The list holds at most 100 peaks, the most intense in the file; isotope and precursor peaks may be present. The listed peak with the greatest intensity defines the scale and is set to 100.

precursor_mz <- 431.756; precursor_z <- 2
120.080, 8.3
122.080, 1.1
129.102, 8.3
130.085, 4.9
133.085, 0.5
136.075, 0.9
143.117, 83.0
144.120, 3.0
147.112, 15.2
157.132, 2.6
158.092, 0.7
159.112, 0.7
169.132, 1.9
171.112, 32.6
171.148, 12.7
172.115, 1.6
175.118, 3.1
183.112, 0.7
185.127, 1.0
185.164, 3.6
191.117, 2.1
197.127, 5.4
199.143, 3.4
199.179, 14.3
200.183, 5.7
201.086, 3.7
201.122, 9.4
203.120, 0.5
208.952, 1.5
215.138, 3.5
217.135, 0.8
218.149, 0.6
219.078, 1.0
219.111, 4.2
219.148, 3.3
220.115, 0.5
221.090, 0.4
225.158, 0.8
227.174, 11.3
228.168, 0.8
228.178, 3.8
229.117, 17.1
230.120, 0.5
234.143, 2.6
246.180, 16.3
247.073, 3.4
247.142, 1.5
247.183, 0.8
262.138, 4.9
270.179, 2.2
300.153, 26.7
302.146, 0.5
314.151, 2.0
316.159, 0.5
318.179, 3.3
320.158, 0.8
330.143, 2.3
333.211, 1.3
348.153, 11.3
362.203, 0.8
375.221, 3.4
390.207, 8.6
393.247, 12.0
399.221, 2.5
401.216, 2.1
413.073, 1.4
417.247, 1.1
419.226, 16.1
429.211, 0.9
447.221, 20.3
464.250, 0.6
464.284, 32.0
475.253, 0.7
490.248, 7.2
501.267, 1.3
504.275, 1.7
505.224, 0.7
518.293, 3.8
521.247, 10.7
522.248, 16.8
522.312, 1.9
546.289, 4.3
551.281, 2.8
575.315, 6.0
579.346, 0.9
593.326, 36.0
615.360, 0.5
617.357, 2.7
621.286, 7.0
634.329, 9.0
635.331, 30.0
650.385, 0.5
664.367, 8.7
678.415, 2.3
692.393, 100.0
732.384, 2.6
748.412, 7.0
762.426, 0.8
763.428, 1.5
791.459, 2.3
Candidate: AVVEAFVK, probability 99%
Mods: none
Chemical formula: C41H67N9O11
Bond coverage: 7 of 7
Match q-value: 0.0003
Order not fixed by the main ion series: none
Fragment assignments:
120.080  imm. F
129.102  y1-H2O
130.085  y1-NH3
143.117  a2
144.120  a2 M+1
147.112  y1
171.112  b2
171.148  internal-VV-CO
172.115  b2 M+1
191.117  internal-AF-CO
199.143  internal-VV
201.086  internal-EA
201.122  internal-VE-CO
219.111  internal-AF
219.148  internal-FV-CO
220.115  internal-AF M+1
228.168  y2-H2O
229.117  internal-VE
230.120  internal-VE M+1
246.180  y2
247.142  internal-FV
247.183  y2 M+1
270.179  b3
300.153  internal-VEA
318.179  internal-AFV
330.143  internal-EAF-H2O
348.153  internal-EAF
393.247  y3
399.221  b4
447.221  internal-VEAF
464.284  y4
575.315  y5-H2O
593.326  y5
692.393  y6
791.459  y7

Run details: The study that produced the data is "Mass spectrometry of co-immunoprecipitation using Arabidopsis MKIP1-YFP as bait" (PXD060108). The material is from Arabidopsis thaliana. Sample conditions: strain: Col-0; extract: anti-YFP co-immunoprecipitate. Proteins were proteolysed with trypsin. The experiment used Q Exactive as its mass spectrometer. Processing: isotope clusters collapsed and converted to charge 1; other peaks left as measured.